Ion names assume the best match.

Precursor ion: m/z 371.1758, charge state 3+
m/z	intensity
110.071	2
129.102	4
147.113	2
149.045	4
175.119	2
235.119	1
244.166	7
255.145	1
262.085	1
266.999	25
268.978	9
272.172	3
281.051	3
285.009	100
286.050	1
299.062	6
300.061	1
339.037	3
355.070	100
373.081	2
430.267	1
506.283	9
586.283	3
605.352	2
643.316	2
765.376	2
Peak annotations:
175.119	y1
272.172	y2
506.283	y4
605.352	y5
765.376	y6
255.145	y2-NH3
110.071	imm. H
Ranked matches: {"MNTC[+57.0215]VPHPR": "90%"}
Modifications: carbamidomethylation on C4
Monoisotopic mass: 1110.5063 Da
Matched intensity: 7%
Backbone bonds with an ion: 5 of 8
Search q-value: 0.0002
Order not shown by the fragments: M1-T3, P6-H7

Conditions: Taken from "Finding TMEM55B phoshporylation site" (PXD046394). Sampled organism(s): Homo sapiens. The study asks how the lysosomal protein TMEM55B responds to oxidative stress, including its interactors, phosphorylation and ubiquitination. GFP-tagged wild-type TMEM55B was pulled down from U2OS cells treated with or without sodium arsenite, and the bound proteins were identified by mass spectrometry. Sample conditions: strain: U2OS; material: cells; genotype: TMEM55B wild type-GFP expression (adenovirus); extract: GFP pull-down, gel band, chymotrypsin digest. Measured on Orbitrap Fusion Lumos (HCD).